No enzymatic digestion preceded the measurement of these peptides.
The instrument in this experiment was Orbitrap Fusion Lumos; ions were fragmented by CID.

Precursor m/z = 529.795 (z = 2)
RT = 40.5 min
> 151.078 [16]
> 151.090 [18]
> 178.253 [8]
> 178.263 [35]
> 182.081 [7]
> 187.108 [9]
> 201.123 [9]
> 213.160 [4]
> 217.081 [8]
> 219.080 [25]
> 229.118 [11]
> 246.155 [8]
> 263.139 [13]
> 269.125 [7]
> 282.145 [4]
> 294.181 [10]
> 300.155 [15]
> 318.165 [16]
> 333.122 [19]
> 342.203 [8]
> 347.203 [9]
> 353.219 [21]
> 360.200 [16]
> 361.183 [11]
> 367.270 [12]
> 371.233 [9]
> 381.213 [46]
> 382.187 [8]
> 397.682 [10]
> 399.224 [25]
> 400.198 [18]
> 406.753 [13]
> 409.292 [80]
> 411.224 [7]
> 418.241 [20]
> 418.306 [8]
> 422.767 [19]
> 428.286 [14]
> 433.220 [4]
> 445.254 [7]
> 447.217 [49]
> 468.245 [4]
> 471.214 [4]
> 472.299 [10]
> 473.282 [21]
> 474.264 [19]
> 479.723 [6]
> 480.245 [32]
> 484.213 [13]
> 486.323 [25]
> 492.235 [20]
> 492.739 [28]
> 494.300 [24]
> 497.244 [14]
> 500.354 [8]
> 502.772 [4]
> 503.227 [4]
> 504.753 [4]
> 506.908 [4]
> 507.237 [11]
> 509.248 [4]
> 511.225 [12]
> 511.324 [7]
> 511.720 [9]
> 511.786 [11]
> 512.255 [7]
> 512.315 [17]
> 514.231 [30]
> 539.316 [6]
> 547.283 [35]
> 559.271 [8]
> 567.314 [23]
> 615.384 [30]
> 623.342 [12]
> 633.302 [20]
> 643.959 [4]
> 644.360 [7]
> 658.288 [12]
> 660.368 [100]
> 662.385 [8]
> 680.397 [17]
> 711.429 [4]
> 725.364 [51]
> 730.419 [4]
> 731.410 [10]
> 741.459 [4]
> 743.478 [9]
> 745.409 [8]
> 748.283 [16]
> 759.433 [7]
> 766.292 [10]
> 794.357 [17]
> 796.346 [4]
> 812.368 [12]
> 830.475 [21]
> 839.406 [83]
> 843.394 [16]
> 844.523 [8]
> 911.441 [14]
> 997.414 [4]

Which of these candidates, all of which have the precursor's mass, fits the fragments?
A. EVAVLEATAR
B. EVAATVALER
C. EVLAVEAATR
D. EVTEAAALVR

A (EVAVLEATAR).

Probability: 0.99
Labelled peaks: 246.155: y(2) | 347.203: y(3) | 418.241: y(4) | 547.283: y(5) | 660.368: y(6) | 759.433: y(7) | 830.475: y(8) | 229.118: b(2) | 300.155: b(3) | 399.224: b(4) | 282.145: b(3)-H2O | 381.213: b(4)-H2O | 494.300: b(5)-H2O | 623.342: b(6)-H2O | 201.123: a(2) | 342.203: int. VLE